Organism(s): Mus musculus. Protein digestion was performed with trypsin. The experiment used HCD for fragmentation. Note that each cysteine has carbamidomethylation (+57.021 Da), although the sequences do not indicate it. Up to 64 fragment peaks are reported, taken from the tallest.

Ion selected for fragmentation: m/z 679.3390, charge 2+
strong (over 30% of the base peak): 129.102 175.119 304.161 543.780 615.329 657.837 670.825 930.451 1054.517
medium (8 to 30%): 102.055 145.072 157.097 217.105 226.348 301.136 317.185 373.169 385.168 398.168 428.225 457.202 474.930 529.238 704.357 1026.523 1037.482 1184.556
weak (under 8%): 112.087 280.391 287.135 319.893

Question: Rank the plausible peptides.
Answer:
1) [Carbamyl]-IDRPEAISEER (confidence 85%)

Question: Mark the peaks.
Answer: y1 at 175.119, y2 at 304.161, y6 at 704.357, y8 at 930.451, y9²⁺ at 543.780, b1 at 157.097, b3 at 428.225, b9 at 1054.517, y2-NH3 at 287.135, y10-NH3 at 1184.556, b9-NH3 at 1037.482, a1 at 129.102, a9 at 1026.523, parent-NH3²⁺ at 670.825, Imm-E at 102.055, Imm-R-NH3 at 112.087